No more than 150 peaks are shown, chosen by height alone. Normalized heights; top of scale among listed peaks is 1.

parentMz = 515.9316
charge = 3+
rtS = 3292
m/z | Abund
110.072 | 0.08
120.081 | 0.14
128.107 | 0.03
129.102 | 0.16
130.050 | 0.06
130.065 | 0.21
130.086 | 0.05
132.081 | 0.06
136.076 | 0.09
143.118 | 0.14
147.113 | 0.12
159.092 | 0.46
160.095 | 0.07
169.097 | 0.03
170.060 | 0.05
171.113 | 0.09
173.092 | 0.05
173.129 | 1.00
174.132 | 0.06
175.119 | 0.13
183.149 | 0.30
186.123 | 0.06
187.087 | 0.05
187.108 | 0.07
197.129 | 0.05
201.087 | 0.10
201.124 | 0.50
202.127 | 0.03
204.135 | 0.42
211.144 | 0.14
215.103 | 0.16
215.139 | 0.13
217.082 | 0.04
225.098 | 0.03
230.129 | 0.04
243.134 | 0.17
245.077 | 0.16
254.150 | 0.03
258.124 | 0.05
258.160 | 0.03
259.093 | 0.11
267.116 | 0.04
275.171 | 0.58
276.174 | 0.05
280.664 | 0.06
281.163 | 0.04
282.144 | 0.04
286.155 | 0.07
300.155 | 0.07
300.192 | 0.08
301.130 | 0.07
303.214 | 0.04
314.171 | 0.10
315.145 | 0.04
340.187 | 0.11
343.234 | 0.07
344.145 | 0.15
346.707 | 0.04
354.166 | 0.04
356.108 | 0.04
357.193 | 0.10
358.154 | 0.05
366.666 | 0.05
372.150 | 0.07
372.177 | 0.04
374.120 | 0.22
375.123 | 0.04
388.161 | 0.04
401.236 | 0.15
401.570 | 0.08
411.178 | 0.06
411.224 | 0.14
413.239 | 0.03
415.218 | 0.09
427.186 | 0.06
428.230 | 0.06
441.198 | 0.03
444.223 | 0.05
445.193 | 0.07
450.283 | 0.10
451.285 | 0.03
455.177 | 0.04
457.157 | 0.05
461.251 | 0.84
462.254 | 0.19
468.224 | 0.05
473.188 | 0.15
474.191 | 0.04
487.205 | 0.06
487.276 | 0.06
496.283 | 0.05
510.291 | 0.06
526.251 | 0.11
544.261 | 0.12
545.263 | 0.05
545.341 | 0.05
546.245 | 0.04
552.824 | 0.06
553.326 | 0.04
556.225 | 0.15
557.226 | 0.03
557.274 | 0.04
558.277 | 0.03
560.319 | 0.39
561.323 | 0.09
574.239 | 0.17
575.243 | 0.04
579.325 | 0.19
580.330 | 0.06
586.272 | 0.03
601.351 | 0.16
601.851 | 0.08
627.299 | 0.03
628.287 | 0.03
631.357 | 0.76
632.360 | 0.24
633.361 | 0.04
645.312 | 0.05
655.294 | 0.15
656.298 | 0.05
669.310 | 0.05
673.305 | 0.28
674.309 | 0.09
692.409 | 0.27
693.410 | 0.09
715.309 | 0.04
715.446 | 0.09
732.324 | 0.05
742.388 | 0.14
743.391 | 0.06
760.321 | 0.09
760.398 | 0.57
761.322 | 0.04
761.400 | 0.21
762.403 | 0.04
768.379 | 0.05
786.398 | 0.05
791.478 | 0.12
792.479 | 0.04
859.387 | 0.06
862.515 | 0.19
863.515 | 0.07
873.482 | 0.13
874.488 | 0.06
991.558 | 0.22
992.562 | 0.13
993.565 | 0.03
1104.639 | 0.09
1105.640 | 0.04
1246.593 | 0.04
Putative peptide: TVVDEELEAVWAGK [0.99]
Mods: none
Intensity explained: 65%
Taxon: Cupriavidus necator
Residues whose order the peaks leave open: T1-V2
Ions assigned: [(173.129, "a2"), (461.251, "y4"), (631.357, "y6"), (275.171, "y3"), (760.398, "y7"), (201.124, "b2"), (159.092, "imm. W"), (204.135, "y2"), (560.319, "y5"), (673.305, "b6"), (632.360, "y6+i"), (374.120, "internal DEE"), (761.400, "y7+i"), (462.254, "y4+i"), (243.134, "internal EL"), (215.103, "internal VD"), (245.077, "internal DE"), (129.102, "y1-18"), (344.145, "internal VDE"), (473.188, "internal VDEE"), (655.294, "b6-18"), (143.118, "internal AV-28"), (742.388, "y7-18"), (873.482, "y8"), (215.139, "internal EL-28"), (544.261, "b5"), (147.113, "y1"), (259.093, "internal EE"), (526.251, "b5-18"), (201.087, "internal EA"), (357.193, "internal AVW"), (314.171, "internal VVD"), (561.323, "y5+i"), (674.309, "b6+i"), (415.218, "b4"), (171.113, "internal AV"), (300.192, "b3"), (286.155, "internal VW"), (300.155, "internal EAV"), (187.108, "y2-17"), (160.095, "imm. W+i"), (743.391, "y7-18+i"), (874.488, "y8+i"), (487.205, "internal DEEL"), (186.123, "y2-18"), (428.230, "internal AVWA"), (174.132, "a2+i"), (280.664, "y5^2"), (645.312, "a6"), (258.124, "internal WA"), (768.379, "b7-18"), (130.086, "y1-17"), (276.174, "y3+i"), (545.263, "b5+i"), (656.298, "b6-18+i"), (173.092, "internal EA-28"), (444.223, "y4-17"), (474.191, "internal VDEE+i"), (356.108, "internal DEE-18"), (633.361, "y6+2i"), (354.166, "internal EEL-18"), (217.082, "internal DE-28"), (375.123, "internal DEE+i"), (315.145, "internal WAG"), (282.144, "internal EAV-18"), (762.403, "y7+2i"), (230.129, "internal WA-28"), (1246.593, "y11"), (372.177, "internal EEL"), (281.163, "y5^2+i"), (258.160, "internal VW-28"), (413.239, "internal LEAV"), (202.127, "b2+i")]

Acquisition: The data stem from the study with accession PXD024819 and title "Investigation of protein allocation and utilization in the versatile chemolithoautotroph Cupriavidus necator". The analysed material came from Cupriavidus necator H16. Sample conditions: strain: H16 (DSM 428); genome: GCA_000009285.2; material: whole cells; setting: chemostat steady state; medium: minimal medium, ammonium limitation (fructose carbon source); dilution rate: 0.20 per hour. Protein cleavage by trypsin. Instrument = Q Exactive HF; fragmentation = HCD.